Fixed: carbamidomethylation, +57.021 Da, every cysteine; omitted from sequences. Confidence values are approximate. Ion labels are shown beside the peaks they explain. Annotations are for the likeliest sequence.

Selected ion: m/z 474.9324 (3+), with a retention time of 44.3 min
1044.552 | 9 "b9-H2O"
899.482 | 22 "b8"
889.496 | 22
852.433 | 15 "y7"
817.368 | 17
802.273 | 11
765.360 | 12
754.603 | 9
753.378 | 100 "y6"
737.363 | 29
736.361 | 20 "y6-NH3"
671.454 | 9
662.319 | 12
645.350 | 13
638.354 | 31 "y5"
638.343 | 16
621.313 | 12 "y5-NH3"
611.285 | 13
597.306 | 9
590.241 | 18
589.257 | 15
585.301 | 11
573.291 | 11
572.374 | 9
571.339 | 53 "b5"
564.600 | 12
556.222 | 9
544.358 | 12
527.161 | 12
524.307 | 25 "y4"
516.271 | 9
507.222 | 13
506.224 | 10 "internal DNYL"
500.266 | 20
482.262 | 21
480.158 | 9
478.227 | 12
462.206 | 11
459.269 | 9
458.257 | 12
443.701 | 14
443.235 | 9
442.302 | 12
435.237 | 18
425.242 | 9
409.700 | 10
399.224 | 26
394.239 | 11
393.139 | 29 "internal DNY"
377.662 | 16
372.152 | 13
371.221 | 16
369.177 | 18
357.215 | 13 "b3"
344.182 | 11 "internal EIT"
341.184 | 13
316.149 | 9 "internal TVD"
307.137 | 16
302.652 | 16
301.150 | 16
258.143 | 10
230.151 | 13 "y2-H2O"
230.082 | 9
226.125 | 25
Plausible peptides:
- VKEITVDNYLTK, very likely, 90%
Monoisotopic mass: 1421.7766 Da
Mass error: -0.9 ppm
Cleavages seen: 5 of 11
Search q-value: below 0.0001
Observed mass: 1421.775 Da

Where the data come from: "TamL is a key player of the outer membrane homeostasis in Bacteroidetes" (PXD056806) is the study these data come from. Species: Flavobacterium johnsoniae. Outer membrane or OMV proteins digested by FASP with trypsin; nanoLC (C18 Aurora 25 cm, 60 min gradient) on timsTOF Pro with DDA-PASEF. Recorded for this sample: medium: CYE medium. Enzymatic digestion was performed using trypsin. Which instrument? timsTOF Pro.